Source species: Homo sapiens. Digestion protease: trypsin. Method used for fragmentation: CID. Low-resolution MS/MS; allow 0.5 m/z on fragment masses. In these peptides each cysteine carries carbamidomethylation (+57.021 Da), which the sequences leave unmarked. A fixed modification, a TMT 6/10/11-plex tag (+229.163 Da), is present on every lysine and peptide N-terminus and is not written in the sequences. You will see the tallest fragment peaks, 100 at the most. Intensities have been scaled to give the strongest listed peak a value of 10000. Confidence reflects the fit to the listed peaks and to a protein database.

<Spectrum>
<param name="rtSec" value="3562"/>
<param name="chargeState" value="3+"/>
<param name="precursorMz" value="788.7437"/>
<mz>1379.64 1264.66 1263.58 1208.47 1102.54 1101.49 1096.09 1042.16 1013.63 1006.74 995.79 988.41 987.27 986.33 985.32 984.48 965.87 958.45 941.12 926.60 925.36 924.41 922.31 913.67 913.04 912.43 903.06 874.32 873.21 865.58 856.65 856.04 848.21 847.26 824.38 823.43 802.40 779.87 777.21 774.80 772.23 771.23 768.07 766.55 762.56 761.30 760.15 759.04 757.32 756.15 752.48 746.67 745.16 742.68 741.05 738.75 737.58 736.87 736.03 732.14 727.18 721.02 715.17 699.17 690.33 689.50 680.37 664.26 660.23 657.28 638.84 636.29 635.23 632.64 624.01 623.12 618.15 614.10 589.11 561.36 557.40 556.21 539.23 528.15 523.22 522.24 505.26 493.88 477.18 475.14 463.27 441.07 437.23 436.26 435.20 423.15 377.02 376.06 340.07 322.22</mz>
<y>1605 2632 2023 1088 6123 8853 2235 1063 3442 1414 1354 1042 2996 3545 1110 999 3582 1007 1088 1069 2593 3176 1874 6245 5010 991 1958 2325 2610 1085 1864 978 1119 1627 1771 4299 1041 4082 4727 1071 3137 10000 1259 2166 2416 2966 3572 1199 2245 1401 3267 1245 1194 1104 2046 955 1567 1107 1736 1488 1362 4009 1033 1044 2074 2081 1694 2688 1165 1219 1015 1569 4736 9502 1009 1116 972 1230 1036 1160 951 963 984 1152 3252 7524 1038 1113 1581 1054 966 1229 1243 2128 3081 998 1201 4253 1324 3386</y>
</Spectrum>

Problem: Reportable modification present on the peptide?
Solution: No.

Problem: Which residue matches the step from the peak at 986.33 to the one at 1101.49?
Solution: Subtraction gives 115.16, which matches the residue mass of aspartate (D) (115.03).

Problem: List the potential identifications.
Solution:
1. DEDGNILDPELTSTISLFR (0.99)

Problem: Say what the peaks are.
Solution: [(322.22, "y_2"), (435.20, "y_3"), (522.24, "y_4"), (523.22, "y_4 isotope"), (589.11, "b_3"), (632.64, "y_11^2"), (635.23, "y_5"), (636.29, "y_5 isotope"), (664.26, "b_10^2"), (721.02, "b_11^2"), (760.15, "b_5"), (771.23, "b_12^2"), (823.43, "y_7"), (824.38, "y_7 isotope"), (865.58, "b_14^2"), (913.04, "b_15-H2O^2"), (924.41, "y_8"), (958.45, "a_7"), (965.87, "b_16^2"), (986.33, "b_7"), (1101.49, "b_8"), (1102.54, "b_8 isotope"), (1263.58, "y_11")]

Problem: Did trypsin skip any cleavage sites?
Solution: The peptide contains none.

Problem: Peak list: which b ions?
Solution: b3, b5, b7, b8, b10, b11, b12, b14 and b16.

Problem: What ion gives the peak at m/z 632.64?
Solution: The peak at m/z 632.64 is the ion y_11^2, which here means the last 11 residues (PELTSTISLFR), charge 2+.